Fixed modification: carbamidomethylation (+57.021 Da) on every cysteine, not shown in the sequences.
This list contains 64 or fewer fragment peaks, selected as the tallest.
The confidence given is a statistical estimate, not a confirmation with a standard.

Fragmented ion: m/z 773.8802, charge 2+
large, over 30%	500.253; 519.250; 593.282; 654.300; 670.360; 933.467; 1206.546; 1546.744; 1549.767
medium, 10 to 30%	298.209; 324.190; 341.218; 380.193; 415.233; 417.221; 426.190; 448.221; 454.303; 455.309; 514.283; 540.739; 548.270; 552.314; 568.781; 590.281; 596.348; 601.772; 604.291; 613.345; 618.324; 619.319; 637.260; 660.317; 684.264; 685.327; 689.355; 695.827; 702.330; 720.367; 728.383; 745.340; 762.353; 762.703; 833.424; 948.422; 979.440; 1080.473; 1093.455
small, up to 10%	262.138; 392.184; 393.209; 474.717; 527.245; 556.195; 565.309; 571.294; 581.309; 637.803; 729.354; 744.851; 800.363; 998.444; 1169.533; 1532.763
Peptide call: NLILDCEAVAWDK (99%)
Modifications: only the fixed ones
Chemical formula: C68H107N17O22S
Calculated monoisotopic mass: 1545.7497 Da
Precursor mass error: -2.5 ppm
Explained intensity: 29%
Backbone bonds with an ion: 9 of 12
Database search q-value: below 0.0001
Source protein: DNA ligase 1 (CDC9, P04819)
Protein positions: 466-478
Taxon: Saccharomyces cerevisiae
Measured neutral mass: 1545.746 Da
Annotation: 262.138 -> y2+; 324.190 -> b3-NH3+; 341.218 -> b3+; 448.221 -> y3+; 454.303 -> b4+; 519.250 -> y4+; 552.314 -> b5-NH3+; 618.324 -> y5+; 660.317 -> y11++; 689.355 -> y6+; 729.354 -> b6+; 1093.455 -> y9+; 1206.546 -> y10+; 1546.744 -> prec+

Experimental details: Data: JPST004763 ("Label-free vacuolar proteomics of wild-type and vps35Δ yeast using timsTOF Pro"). Biological source: Saccharomyces cerevisiae. Sample conditions: strain: BY4741; material: isolated vacuoles; genotype: vps35 deletion; time: stationary phase. Peptides were produced with trypsin as the protease. The instrument was timsTOF Pro.